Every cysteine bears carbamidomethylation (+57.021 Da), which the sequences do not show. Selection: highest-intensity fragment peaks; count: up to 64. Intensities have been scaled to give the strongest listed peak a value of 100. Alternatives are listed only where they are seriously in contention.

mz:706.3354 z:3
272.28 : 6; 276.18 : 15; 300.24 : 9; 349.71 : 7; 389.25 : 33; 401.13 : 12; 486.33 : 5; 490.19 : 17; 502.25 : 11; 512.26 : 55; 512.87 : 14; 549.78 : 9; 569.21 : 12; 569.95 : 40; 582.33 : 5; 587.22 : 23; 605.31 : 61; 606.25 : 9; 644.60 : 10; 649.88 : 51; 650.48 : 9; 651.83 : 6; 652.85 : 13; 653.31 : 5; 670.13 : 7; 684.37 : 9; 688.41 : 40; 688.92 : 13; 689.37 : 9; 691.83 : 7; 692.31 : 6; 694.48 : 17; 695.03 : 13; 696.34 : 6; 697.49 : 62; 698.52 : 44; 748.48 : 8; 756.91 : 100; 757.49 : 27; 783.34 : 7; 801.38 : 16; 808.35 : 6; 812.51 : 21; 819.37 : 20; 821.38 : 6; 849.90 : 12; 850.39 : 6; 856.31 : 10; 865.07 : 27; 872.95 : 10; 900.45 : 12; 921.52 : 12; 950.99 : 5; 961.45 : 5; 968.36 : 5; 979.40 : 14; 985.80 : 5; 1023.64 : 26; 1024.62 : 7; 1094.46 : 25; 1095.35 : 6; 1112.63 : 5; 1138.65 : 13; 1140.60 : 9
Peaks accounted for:
ion	m/z
y2 +EK	276.18
y3 +L	389.25
y4 +I	502.25
y6++ +PV	349.71
y7 +N	812.51
y9 +PN	1023.64
y9++	512.26
y10 +D	1138.65
y10++	569.95
y11++ +C	649.88
y13++ +TL	756.91
y14++ +E	821.38
y15++ +G	849.90
y16++ +T	900.45
y17++ +T	950.99
b6	605.31
b8 +TL	819.37
b9 +C	979.40
b9++	490.19
b10 +D	1094.46
b12++ +PN	653.31
b15++ +NPV	808.35
b16++ +I	865.07
b17++ +L	921.52
y12-H2O++	697.49
b3-H2O	300.24
b8-H2O	801.38
b9-H2O	961.45
b6-H2O or b11-H2O++	587.22
b6 M+1	606.25
y9 M+1	1024.62
b10 M+1	1095.35
Hits:
- DTTTGETLCDPNNPVILEK 99%
Mods: only the fixed ones | Formula: C88H145N23O35S | Calculated monoisotopic mass: 2115.9994 Da | Matched intensity: 67% | Bonds covered: 13 of 18 | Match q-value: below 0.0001 | Source protein: Elongation factor G, mitochondrial (AB1Y20_018952, A0AB34JSS2) | Residues: 419-437 | Taxon: Prymnesium parvum | Order not shown by the fragments: D1-T2, T7-L8, P11-N12, P14-V15, E18-K19

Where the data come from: Species: Prymnesium parvum. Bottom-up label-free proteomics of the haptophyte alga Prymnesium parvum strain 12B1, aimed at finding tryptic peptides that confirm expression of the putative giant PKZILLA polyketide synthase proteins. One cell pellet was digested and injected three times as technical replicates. enzyme=trypsin. The measurements used Orbitrap Fusion as the mass spectrometer and CID for fragmentation. MS2 resolution: low (0.5 m/z tolerance).